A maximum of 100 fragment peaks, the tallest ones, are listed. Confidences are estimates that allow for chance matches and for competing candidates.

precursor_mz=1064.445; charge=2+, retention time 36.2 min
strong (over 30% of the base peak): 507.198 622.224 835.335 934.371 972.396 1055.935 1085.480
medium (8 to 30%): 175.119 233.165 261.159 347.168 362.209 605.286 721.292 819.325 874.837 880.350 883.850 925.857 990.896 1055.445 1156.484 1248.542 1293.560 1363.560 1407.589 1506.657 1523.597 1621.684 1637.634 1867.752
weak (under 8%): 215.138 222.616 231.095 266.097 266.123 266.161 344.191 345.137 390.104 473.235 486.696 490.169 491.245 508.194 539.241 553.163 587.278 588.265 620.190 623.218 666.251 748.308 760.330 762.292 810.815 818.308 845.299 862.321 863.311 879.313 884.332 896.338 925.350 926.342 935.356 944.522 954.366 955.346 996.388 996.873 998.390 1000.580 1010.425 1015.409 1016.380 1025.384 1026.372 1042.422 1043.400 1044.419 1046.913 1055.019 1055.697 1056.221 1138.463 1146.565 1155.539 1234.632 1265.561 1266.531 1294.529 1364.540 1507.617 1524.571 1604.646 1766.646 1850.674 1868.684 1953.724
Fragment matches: y1 +R (175.119), y3 +GD (347.168), y4 +C(+57.02) (507.198), y5 +D (622.224), y6 +V (721.292), y7 +N (835.335), y8 +H (972.396), y8^2 (486.696), y9 +I (1085.480), y10 +Y (1248.542), y11 +D (1363.560), y12 +C(+57.02) (1523.597), y12^2 (762.292), y13 +N (1637.634), y13^2 (819.325), y14^2 +E (883.850), y15 +T (1867.752), y15^2 (934.371), y16^2 +L (990.896), b2 +FL (261.159), b3 +T (362.209), b4 +E (491.245), b5 +N (605.286), b7 +C(+57.02)D (880.350), b8 +Y (1043.400), b9 +I (1156.484), b10 +H (1293.560), b11 +N (1407.589), b12 +V (1506.657), b13 +D (1621.684), y4-NH3 (490.169), y7-NH3 (818.308), y8-H2O (954.366), y13-NH3^2 (810.815), y14-H2O^2 (874.837), y15-NH3 (1850.674), y15-H2O^2 (925.350), y15-NH3^2 (925.857), b3-H2O (344.191), b4-H2O (473.235), b5-H2O (587.278), b5-NH3 (588.265), b6-NH3 (748.308), b7-NH3 (863.311), b8-H2O (1025.384), b8-NH3 (1026.372), b13-NH3 (1604.646), a2 (233.165), a10 (1265.561), prec-H2O^2 (1055.445), prec-NH3^2 (1055.935), int LT (215.138), int TE (231.095)
Rank 1: FLTENC(+57.02)DYIHNVDC(+57.02)GDR
Match confidence: 99%
Mods: carbamidomethylation on C6 and carbamidomethylation on C14 | Elemental formula: C88H130N26O32S2 | Bond coverage: 15 of 16 | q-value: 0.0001 | Organism: Psylliodes chrysocephalus | Precursor neutral mass: 2126.875 Da | Stretches of unproven order: G15-D16

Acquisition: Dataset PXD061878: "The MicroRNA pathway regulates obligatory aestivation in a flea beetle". Species sampled: Psylliodes chrysocephalus. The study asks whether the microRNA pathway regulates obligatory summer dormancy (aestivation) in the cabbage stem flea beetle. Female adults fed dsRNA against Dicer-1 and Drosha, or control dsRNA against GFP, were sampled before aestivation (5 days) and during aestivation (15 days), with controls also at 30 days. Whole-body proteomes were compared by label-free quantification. Conditions of this sample: material: whole body, adult females (pool of 4). Proteolysis: trypsin. Instrument = Q Exactive; fragmentation = HCD.